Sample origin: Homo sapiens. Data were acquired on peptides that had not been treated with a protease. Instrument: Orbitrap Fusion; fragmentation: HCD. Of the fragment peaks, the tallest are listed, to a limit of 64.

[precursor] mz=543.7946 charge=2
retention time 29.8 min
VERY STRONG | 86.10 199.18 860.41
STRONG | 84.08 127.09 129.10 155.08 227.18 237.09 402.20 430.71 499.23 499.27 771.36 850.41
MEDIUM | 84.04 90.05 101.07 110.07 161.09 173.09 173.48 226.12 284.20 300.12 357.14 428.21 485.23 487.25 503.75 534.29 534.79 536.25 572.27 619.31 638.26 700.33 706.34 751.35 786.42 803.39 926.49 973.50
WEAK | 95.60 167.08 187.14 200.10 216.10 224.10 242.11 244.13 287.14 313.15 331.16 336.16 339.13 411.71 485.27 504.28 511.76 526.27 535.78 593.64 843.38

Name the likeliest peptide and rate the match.
LLGPSDKSQAA, very strong

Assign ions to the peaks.
90.05 -> y1 | 161.09 -> y2 | 504.28 -> y5 | 619.31 -> y6 | 706.34 -> y7 | 803.39 -> y8 | 402.20 -> y8^2 | 860.41 -> y9 | 430.71 -> y9^2 | 973.50 -> y10 | 487.25 -> y10^2 | 227.18 -> b2 | 284.20 -> b3 | 926.49 -> b9 | 499.27 -> b10^2 | 244.13 -> y5-NH3^2 | 843.38 -> y9-NH3 | 199.18 -> a2 | 534.79 -> precursor-H2O^2 | 127.09 -> int. GP-CO | 155.08 -> int. GP | 200.10 -> int. QA | 216.10 -> int. SQ | 224.10 -> int. GPS-H2O | 242.11 -> int. GPS | 287.14 -> int. SQA | 300.12 -> int. PSD | 313.15 -> int. SDK-H2O | 331.16 -> int. SDK | 357.14 -> int. GPSD | 428.21 -> int. PSDK | 84.04 -> immonium Q-NH3 | 84.08 -> immonium K-NH3 | 86.10 -> immonium L/I | 101.07 -> immonium Q

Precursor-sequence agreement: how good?
Referenced to the computed m/z of 543.7931, the error is +2.7 ppm.